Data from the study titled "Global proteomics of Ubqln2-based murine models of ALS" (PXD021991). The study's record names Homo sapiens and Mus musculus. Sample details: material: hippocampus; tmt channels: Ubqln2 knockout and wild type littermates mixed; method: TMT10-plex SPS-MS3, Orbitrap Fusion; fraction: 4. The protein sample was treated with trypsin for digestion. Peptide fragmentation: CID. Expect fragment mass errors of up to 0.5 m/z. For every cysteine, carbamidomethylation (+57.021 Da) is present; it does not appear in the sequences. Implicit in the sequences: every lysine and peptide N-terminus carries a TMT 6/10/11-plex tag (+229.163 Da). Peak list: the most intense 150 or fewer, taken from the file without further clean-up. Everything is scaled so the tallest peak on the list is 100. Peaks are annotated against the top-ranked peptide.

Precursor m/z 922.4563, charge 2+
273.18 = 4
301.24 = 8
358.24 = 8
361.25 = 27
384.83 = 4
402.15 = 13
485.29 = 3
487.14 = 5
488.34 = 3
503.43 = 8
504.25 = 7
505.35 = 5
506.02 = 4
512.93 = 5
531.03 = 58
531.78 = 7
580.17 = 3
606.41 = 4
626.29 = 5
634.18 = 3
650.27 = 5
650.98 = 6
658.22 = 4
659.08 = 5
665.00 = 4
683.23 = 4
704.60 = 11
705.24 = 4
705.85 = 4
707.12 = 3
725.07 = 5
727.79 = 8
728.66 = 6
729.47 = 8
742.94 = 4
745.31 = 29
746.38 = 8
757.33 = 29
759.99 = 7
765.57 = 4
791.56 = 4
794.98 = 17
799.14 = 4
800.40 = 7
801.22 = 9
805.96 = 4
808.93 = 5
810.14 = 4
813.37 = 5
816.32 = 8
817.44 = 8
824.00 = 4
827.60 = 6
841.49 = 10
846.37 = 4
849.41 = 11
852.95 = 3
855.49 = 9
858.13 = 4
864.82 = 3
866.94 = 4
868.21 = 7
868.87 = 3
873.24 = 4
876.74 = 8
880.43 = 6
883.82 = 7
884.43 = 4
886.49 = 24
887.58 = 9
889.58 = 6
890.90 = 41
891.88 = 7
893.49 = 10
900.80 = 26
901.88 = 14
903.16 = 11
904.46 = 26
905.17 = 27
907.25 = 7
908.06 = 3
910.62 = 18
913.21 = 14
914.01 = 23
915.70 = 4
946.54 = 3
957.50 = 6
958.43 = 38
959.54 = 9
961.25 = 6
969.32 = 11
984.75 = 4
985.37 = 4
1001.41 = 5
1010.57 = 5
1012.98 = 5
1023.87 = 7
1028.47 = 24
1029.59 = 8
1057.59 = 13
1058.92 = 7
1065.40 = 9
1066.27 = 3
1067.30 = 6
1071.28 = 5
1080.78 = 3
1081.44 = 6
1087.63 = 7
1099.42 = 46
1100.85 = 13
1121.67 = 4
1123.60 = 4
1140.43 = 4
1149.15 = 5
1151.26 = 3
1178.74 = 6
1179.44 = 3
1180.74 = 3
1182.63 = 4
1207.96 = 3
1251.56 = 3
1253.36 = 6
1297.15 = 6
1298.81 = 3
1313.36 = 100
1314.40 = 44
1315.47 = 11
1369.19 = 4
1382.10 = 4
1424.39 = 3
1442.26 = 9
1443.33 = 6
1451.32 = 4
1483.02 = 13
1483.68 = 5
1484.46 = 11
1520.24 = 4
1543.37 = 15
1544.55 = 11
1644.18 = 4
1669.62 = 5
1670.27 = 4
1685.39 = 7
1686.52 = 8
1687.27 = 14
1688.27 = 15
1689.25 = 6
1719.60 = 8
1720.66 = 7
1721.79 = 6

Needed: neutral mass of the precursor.
Neutral mass: 1842.898 Da; formula: (m/z − 1.00728) × 2.

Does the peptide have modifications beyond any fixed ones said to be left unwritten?
None to report.

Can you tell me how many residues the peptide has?
Residue count: 15.

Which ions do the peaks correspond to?
273.18 (a1), 301.24 (b1), 361.25 (y2), 402.15 (b2), 503.43 (a3), 531.03 (b3), 729.47 (a5), 745.31 (y6), 746.38 (y6 isotope), 757.33 (b5), 816.32 (y7), 886.49 (b6), 913.21 (precursor-H2O 2+), 957.50 (b7), 958.43 (y9), 959.54 (y9 isotope), 1010.57 (b8-H2O), 1028.47 (b8), 1029.59 (b8 isotope), 1081.44 (b9-H2O), 1099.42 (b9), 1313.36 (y12), 1314.40 (y12 isotope), 1483.68 (b13), 1669.62 (b14)

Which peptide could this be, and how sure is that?
- ATEPEEAAAPTGEWR	high

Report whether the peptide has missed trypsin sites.
No.

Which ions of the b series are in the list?
b1, b2, b3, b5, b6, b7, b8, b9, b13 and b14.

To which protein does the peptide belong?
Metal transporter CNNM3 (Cnnm3, Q32NY4, Mus musculus), residues 92 to 106.

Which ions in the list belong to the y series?
y2, y6, y7, y9 and y12.